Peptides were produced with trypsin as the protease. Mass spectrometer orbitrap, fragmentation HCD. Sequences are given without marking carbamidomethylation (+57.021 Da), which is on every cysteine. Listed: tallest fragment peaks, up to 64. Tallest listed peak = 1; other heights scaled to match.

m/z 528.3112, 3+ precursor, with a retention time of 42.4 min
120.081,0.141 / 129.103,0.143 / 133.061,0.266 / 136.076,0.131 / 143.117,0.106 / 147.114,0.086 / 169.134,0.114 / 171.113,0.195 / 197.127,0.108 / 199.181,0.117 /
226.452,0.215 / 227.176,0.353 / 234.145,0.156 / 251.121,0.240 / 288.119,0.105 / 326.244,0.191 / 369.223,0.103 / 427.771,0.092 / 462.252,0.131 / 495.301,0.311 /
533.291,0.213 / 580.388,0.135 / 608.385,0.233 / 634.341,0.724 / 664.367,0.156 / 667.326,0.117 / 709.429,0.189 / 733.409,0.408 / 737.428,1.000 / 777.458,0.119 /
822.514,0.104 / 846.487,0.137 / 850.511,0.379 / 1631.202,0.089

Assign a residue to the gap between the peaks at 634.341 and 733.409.
It works out to 99.068, which fits valine (V) (residue mass 99.068).

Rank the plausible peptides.
ARPLGIEIVTADLSK
Match confidence: confident

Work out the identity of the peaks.
129.103 -> y1-H2O, 143.117 -> internal LG-CO, 147.114 -> y1, 171.113 -> internal LG, 234.145 -> y2, 288.119 -> internal TAD, 369.223 -> b7^2+, 462.252 -> y4, 495.301 -> b5, 533.291 -> y5, 580.388 -> a6, 608.385 -> b6, 634.341 -> y6, 709.429 -> a7, 733.409 -> y7, 737.428 -> b7, 822.514 -> a8, 846.487 -> y8, 850.511 -> b8

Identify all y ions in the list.
y1, y2, y4, y5, y6, y7 and y8.

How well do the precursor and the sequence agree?
Since the calculated m/z is 528.3103, the error works out to +1.7 ppm.

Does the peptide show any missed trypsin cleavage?
None were missed.

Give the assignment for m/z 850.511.
The signal at m/z 850.511 is annotated b8: the first 8 residues (ARPLGIEI), charge 1+.